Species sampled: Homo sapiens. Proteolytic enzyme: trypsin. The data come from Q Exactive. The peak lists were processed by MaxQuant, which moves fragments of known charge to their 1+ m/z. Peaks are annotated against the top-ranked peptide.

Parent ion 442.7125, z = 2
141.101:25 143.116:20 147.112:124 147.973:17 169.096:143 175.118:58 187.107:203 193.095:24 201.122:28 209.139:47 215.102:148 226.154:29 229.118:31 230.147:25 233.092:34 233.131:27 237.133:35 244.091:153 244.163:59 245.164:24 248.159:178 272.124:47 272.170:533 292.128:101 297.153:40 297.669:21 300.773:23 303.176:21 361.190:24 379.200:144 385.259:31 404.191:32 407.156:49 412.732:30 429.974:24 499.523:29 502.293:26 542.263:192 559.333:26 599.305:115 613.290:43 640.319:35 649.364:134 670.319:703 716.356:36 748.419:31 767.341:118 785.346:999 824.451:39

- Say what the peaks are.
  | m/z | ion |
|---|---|
| 147.112 | y1 |
| 248.159 | y2 |
| 379.200 | y3 |
| 542.263 | y4 |
| 613.290 | y5 |
| 670.319 | y6 |
| 785.346 | y7 |
| 215.102 | b2 |
| 272.124 | b3 |
| 230.147 | y2-H2O |
| 361.190 | y3-H2O |
| 767.341 | y7-H2O |
| 187.107 | a2 |
| 233.092 | int. MT |
| 244.091 | int. DGA |
| 292.128 | int. GAY |
| 407.156 | int. DGAY |

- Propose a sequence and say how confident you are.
  VDGAYMTK
Confidence: confident, 99%
Alternatives: -